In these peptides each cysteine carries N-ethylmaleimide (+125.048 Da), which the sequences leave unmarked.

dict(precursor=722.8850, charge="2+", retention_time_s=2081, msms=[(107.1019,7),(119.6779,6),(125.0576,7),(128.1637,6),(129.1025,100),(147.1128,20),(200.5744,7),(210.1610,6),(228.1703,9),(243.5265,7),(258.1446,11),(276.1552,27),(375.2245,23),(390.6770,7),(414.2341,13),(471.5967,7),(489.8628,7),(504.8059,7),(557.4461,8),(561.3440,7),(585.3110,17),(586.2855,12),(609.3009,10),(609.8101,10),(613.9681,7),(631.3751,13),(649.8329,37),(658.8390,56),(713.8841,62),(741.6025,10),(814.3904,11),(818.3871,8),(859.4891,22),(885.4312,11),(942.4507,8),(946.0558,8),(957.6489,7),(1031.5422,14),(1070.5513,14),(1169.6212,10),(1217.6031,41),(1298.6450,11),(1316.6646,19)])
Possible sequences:
#1 KVGEGDEVAGKVEK | 99%
Elemental formula: C61H105N17O23 | Error: -1.0 ppm | Explained intensity: 81% | Backbone bonds with an ion: 10 of 13 | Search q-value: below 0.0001 | Protein: A-kinase anchor protein 200 (Akap200, Q9VLL3) | Taxon: Drosophila melanogaster | Measured neutral mass: 1443.755 Da
Annotated peaks: 129.1025 -> y1-H2O | 713.8841 -> parent-H2O²⁺ | 658.8390 -> y13²⁺ | 1217.6031 -> y12 | 649.8329 -> b13²⁺ | 276.1552 -> y2 | 375.2245 -> y3 | 859.4891 -> y8 | 147.1128 -> y1 | 1316.6646 -> y13 | 585.3110 -> b12²⁺ | 1031.5422 -> y10 | 1070.5513 -> b11 | 414.2341 -> b4 | 631.3751 -> y6 | 586.2855 -> b6 | 885.4312 -> b9 | 814.3904 -> b8 | 258.1446 -> y2-H2O | 1298.6450 -> b13 | 609.3009 -> y12²⁺ | 1169.6212 -> b12 | 228.1703 -> b2 | 942.4507 -> b10 | 210.1610 -> b2-H2O

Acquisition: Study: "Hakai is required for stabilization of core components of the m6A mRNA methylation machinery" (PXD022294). Derived from Drosophila melanogaster. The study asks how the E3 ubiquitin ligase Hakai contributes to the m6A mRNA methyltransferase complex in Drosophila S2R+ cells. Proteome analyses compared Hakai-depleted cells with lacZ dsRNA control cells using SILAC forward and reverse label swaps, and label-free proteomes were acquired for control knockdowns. Sample details: strain: S2R+; material: cells; genotype: control knockdown (lacZ dsRNA). The proteins were cleaved with trypsin. Spectra were acquired by HCD fragmentation; the instrument was Q Exactive Plus.